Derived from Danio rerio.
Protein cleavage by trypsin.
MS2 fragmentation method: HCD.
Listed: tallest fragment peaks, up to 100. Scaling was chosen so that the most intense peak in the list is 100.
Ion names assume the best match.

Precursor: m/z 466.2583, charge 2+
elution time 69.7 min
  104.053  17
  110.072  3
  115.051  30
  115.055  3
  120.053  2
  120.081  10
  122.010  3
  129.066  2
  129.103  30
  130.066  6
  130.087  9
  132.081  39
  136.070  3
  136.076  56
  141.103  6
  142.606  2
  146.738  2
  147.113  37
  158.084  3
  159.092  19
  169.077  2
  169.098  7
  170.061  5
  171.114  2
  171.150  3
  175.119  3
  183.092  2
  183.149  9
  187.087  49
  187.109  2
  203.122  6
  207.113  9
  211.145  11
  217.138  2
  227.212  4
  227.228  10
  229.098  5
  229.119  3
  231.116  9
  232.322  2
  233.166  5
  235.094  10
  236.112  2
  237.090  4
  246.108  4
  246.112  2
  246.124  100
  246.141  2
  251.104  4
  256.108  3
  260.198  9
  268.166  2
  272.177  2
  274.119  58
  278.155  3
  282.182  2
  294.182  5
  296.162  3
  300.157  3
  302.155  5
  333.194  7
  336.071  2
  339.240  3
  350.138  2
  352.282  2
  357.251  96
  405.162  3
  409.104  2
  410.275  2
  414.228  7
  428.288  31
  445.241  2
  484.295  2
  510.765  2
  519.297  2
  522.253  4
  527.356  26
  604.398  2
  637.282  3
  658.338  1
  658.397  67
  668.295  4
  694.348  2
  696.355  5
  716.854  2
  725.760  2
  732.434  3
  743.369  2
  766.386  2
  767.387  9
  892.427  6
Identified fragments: y1+ +K (147.113); y2+ +L (260.198); y3+ +P (357.251); y4+ +A (428.288); y5+ +V (527.356); y6+ +M (658.397); b2+ +SW (274.119); b3+ +M (405.162); y1-H2O+ (129.103); y1-NH3+ (130.087); y3-H2O+ (339.240); y4-H2O+ (410.275); y7-NH3++ (414.228); b2-H2O+ (256.108); b7-H2O+ (767.387); a2+ (246.124); internal AP-CO (141.103); internal AP (169.098); internal VA (171.114); internal PL-CO (183.149); internal MV-CO (203.122); internal PL (211.145); internal MV (231.116); internal VAP (268.166); internal APL (282.182); internal MVA (302.155); imm. M (104.053); imm. W (159.092)
Peptide candidates:
- SWMVAPLK 99%
Modified residues: none | Bonds covered: 6 of 7 | Protein match: PAT1 homolog 2 (patl2, E7FAC4) | Precursor neutral mass: 930.502 Da | Order not shown by the fragments: S1-W2